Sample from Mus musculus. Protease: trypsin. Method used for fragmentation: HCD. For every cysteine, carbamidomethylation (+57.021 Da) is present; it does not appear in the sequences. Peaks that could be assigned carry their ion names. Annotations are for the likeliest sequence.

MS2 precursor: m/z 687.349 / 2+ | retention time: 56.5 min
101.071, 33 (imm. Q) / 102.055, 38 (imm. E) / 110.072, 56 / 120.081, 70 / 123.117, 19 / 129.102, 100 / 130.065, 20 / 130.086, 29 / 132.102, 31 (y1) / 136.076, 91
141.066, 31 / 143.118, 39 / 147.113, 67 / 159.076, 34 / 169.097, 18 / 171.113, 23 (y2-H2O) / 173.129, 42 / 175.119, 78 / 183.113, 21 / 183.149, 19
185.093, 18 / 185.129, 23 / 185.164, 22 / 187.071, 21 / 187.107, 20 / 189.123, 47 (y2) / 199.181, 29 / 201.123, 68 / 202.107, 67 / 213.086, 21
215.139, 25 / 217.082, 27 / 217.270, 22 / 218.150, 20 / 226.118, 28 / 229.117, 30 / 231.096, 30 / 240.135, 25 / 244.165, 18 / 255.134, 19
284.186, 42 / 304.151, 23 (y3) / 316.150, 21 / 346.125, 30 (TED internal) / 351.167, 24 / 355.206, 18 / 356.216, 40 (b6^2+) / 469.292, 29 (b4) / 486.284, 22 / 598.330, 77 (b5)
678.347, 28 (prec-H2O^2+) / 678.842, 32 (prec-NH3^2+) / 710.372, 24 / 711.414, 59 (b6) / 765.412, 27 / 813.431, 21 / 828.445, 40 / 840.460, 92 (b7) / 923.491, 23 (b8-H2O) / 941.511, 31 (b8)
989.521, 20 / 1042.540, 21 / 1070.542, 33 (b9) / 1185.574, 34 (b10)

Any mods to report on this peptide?
No.

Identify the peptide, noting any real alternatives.
1. RQLAELETEDGL (0.99)